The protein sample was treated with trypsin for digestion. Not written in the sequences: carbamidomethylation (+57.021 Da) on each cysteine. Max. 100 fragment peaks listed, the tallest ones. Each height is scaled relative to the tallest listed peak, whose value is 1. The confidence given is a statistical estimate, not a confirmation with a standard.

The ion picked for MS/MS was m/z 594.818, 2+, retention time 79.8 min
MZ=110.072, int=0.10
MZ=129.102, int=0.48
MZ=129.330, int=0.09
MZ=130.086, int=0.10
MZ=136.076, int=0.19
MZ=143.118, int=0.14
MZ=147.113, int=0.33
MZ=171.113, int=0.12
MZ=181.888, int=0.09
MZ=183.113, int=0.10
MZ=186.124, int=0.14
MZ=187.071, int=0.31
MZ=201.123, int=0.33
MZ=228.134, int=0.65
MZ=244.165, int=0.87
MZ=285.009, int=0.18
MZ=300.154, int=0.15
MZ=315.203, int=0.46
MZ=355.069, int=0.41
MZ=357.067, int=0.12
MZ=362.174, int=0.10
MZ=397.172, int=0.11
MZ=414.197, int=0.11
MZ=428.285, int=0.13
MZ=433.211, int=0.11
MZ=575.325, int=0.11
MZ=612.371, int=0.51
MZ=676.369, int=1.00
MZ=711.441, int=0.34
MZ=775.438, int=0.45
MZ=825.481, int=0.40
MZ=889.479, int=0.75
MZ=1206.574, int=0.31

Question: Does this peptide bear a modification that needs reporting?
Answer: Modified: yes (oxidation on M7).

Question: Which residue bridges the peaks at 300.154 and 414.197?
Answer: The residue matching the gap of 114.043 is asparagine (N), residue mass 114.043.

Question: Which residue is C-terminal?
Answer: K (lysine).

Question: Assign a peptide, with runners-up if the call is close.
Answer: ADINVTM[+15.9949]IAPK (99%)

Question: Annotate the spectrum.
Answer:
m/z 129.102: y1-H2O+
m/z 130.086: y1-NH3+
m/z 147.113: y1+
m/z 183.113: int(VT-H2O)
m/z 187.071: b2+
m/z 201.123: int(VT)
m/z 228.134: int(IN)
m/z 244.165: y2+
m/z 300.154: b3+
m/z 315.203: y3+
m/z 362.174: int(TM[+15.9949]I)
m/z 397.172: b4-NH3+
m/z 414.197: b4+
m/z 428.285: y4+
m/z 433.211: int(TM[+15.9949]IA)
m/z 575.325: y5+
m/z 612.371: y6-CH4SO+
m/z 676.369: y6+
m/z 711.441: y7-CH4SO+
m/z 775.438: y7+
m/z 825.481: y8-CH4SO+
m/z 889.479: y8+

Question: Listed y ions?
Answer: y1, y2, y3, y4, y5, y6, y7 and y8.

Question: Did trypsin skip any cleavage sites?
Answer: The peptide contains none.

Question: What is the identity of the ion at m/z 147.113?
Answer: The identity of the m/z 147.113 peak is y1+: the last residue (K), charge 1+.